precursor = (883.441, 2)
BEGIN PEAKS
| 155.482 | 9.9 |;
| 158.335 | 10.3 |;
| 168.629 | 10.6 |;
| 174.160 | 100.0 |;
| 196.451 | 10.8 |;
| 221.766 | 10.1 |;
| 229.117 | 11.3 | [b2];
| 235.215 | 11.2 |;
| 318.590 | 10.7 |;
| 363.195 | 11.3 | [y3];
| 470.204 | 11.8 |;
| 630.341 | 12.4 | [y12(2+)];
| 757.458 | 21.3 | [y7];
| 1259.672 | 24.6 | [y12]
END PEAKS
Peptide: IDYDPAGNYPLALTSR
Assignment confidence: 0.90
PTMs: none | Monoisotopic mass: 1764.8683 Da | Cleavages seen: 4 of 15 | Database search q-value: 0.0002 | From protein: A-to-I RNA editing regulator adr-1 (adr-1, Q9U3D6) | Protein positions: 602-617 | Protein's organism: Caenorhabditis elegans

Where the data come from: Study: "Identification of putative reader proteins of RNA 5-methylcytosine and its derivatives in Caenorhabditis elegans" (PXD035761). Taxonomy: Caenorhabditis elegans. Sample conditions: material: whole worm lysate, RNA bait pulldown; time: gravid adult; medium: NGM plates with E. coli HB101. The proteins were cleaved with trypsin. Acquisition was done on Q Exactive. The software merged each recognised isotope cluster into one peak at charge 1.